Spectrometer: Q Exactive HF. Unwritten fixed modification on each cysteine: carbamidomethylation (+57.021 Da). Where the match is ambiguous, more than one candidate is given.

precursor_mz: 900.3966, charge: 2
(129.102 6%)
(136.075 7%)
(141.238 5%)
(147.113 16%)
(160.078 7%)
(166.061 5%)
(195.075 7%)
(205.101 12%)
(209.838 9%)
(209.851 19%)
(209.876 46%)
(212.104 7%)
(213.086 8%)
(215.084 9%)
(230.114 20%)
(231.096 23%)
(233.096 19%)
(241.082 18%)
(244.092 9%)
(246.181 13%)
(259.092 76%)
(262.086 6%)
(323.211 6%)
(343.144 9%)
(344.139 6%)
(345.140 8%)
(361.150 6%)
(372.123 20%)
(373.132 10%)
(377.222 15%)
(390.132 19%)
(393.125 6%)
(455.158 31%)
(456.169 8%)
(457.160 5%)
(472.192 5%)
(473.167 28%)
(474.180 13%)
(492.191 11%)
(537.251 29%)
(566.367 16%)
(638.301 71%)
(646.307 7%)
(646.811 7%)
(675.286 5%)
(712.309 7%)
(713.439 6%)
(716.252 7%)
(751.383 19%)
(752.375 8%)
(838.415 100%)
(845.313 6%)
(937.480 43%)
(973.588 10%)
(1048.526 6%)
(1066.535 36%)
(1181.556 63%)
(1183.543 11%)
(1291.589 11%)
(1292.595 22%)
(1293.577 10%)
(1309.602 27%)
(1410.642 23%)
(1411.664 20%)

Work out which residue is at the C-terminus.
Lysine, symbol K.

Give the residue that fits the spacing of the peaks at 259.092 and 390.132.
The match is methionine (M): gap 131.040, residue mass 131.040.

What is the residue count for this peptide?
Residues: 15.

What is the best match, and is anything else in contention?
EEMTQN[Deamidated]EVSITCMVK, confident, 99%

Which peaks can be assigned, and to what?
y1-H2O 129.102; y1 147.113; int MT-CO 205.101; int TQ-H2O 212.104; int MT-H2O 215.084; int TQ 230.114; a2 231.096; int MT 233.096; b2-H2O 241.082; int QN[Deamidated] 244.092; y2 246.181; b2 259.092; int TC 262.086; int MTQ-H2O 343.144; int N[Deamidated]EV 344.139; int TQN[Deamidated] 345.140; int MTQ 361.150; b3-H2O 372.123; int QN[Deamidated]E 373.132; y3 377.222; b3 390.132; int TCM 393.125; b4-H2O 473.167; int TQN[Deamidated]E 474.180; int TCMV 492.191; y4 537.251; y5 638.301; y11-H2O^2 646.307; y11-H2O^2 M+1 646.811; b6-H2O 716.252; y6 751.383; y6 M+1 752.375; y7 838.415; y8 937.480; y9-H2O 1048.526; y9 1066.535; y10 1181.556; y11-H2O 1291.589; y11-NH3 1292.595; y11-NH3 M+1 1293.577; y11 1309.602; y12 1410.642; y12 M+1 1411.664

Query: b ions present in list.
b2 and b3.

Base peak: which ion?
The signal at m/z 838.415 is annotated y7: the last 7 residues (SITCMVK), charge 1+.

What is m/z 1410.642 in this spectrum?
Assignment for m/z 1410.642: y12, i.e. the last 12 residues (TQNEVSITCMVK), charge 1+.

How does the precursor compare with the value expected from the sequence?
Against the calculated m/z of 900.3966, the error is 0.0 ppm.